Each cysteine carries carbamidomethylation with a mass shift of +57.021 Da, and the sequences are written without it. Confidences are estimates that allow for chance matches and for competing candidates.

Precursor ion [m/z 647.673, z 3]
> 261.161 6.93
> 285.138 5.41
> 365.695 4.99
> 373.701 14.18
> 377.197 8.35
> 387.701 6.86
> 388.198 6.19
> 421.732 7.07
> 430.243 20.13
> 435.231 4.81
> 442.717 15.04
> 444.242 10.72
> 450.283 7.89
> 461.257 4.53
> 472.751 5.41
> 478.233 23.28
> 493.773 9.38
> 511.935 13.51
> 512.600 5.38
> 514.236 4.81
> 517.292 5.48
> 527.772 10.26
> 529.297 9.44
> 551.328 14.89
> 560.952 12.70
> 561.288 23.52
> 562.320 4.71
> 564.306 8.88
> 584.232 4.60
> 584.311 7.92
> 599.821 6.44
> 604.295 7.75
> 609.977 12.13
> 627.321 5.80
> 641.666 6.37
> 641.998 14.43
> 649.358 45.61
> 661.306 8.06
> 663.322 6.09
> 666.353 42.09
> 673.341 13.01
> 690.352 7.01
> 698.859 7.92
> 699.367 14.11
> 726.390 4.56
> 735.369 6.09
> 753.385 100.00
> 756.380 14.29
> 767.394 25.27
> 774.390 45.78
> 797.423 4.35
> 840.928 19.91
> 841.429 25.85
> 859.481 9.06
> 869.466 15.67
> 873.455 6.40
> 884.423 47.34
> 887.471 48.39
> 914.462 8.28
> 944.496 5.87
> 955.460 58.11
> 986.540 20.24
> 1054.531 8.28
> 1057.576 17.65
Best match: IFFHQTLVAMSDTFKR, almost certain
Modified residues: none; Calculated mass: 1939.9978 Da; Bond coverage: 13 of 15; Precursor neutral mass: 1939.997 Da; Stretches of unproven order: F14-R16
Peak labels: 450.283 = y3 | 551.328 = y4 | 666.353 = y5 | 753.385 = y6 | 377.197 = y6 2+ | 884.423 = y7 | 442.717 = y7 2+ | 955.460 = y8 | 478.233 = y8 2+ | 1054.531 = y9 | 527.772 = y9 2+ | 584.311 = y10 2+ | 698.859 = y12 2+ | 767.394 = y13 2+ | 511.935 = y13 3+ | 840.928 = y14 2+ | 560.952 = y14 3+ | 914.462 = y15 2+ | 609.977 = y15 3+ | 261.161 = b2 | 673.341 = b5 | 774.390 = b6 | 387.701 = b6 2+ | 887.471 = b7 | 444.242 = b7 2+ | 986.540 = b8 | 493.773 = b8 2+ | 1057.576 = b9 | 529.297 = b9 2+ | 735.369 = y6-H2O | 690.352 = y12-NH3 2+ | 756.380 = b6-H2O | 869.466 = b7-H2O | 435.231 = b7-H2O 2+ | 859.481 = a7 | 641.666 = prec-H2O 3+ | 641.998 = prec-NH3 3+ | 514.236 = int. FHQT | 561.288 = y14 3+ M+1 | 841.429 = y14 2+ M+1

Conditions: Species sampled: Flavobacterium sp. F52. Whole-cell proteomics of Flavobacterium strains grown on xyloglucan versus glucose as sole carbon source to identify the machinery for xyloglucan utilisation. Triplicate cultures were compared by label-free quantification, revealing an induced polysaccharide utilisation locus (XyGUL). The sample: material: whole cells; medium: minimal A medium with glucose. Digestion protease: trypsin. Instrument for these spectra: Orbitrap Fusion.